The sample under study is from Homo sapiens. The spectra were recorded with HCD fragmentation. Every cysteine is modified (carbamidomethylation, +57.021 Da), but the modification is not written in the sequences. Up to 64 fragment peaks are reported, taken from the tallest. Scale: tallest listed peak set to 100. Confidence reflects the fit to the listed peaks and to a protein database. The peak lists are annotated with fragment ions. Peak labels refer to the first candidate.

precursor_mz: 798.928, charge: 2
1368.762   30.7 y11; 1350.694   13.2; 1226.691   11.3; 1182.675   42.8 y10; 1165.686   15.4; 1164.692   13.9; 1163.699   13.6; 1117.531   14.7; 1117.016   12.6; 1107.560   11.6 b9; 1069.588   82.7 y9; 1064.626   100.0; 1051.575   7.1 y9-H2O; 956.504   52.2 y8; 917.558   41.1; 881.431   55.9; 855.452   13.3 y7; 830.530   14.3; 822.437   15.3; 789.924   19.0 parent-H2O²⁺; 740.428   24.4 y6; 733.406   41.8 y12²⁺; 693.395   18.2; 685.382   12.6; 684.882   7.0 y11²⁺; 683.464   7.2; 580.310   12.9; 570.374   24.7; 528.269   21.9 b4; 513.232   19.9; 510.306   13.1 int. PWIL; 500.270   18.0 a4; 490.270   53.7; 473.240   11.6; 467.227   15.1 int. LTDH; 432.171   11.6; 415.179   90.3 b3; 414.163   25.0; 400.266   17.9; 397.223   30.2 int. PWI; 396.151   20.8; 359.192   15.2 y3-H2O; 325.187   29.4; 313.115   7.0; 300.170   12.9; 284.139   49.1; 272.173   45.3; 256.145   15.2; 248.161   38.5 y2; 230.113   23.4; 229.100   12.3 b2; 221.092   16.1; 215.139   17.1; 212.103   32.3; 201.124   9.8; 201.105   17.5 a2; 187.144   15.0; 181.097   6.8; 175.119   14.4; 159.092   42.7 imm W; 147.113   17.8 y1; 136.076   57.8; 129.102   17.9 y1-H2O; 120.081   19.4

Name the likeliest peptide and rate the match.
MPWILTDHILETK
Assignment confidence: 99%

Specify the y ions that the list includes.
y1, y2, y6, y7, y8, y9, y10, y11 and y12.

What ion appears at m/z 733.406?
The ion at m/z 733.406 is y12²⁺, corresponding to the last 12 residues (PWILTDHILETK), charge 2+.

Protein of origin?
Cytoplasmic FMR1-interacting protein 1 (CYFIP1, Q7L576), residues 644 to 656; number of other genes with the same peptide: 1.